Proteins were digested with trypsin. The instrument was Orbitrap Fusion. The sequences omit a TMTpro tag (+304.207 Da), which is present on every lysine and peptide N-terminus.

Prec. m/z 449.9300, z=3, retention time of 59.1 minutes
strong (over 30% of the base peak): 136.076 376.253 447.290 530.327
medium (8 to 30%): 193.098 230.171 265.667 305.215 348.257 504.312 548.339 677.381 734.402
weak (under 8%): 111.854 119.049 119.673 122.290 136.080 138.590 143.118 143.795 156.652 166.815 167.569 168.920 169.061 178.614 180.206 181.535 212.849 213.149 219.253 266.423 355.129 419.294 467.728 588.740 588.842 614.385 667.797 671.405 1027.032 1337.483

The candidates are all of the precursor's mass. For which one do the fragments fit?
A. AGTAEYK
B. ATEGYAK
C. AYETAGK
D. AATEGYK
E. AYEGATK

D, sequence AATEGYK. b and y ions that find a matching peak: 3 for A, 1 for B, 1 for C, 7 for D and 1 for E.

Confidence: fairly high
Peak labels: y2 614.385; y3 671.405; b1 376.253; b2 447.290; b3 548.339; b4 677.381; b5 734.402; b3-18 530.327; a1 348.257; a2 419.294; imm. Y 136.076; whole tag 305.215